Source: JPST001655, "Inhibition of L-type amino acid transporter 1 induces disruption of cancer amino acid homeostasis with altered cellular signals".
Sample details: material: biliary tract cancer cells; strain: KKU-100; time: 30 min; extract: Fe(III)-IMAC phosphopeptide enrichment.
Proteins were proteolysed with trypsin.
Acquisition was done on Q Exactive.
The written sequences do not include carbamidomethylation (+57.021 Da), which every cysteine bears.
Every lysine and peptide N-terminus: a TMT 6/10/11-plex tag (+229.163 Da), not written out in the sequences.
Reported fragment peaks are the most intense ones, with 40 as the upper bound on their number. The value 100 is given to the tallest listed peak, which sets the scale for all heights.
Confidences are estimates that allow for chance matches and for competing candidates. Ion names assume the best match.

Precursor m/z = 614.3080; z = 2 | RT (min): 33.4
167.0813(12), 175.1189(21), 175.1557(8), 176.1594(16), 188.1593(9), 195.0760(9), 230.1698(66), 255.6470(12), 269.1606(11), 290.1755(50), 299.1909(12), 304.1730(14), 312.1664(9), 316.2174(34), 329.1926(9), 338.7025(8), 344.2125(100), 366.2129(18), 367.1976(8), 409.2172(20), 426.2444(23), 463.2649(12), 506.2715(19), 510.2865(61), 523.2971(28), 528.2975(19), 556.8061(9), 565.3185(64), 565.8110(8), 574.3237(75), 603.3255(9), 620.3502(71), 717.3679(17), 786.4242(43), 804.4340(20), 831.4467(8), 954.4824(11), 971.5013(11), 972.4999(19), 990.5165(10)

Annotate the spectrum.
  175.12 y1
  329.19 y3
  426.24 y4
  523.30 y5
  620.35 y6
  344.21 b1
  312.17 y3-NH3
  409.22 y4-NH3
  506.27 y5-NH3
  603.33 y6-NH3
  786.42 y8-H3PO4
  510.29 b3-H3PO4
  316.22 a1
  565.32 precursor-H3PO4²⁺
  230.17 whole tag

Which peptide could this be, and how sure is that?
NPS(+79.97)PPPPGR
Probability correct: 99%
Competing matches: n/a

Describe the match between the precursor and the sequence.
The calculated m/z comes out at 614.3079, for an error of +0.2 ppm.

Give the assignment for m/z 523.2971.
The peak at m/z 523.2971 belongs to y5, i.e. the last 5 residues (PPPGR), charge 1+.

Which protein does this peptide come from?
Protein SAAL1 (SAAL1, Q96ER3), residues 4 to 12.

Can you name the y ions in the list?
y1, y3, y4, y5 and y6.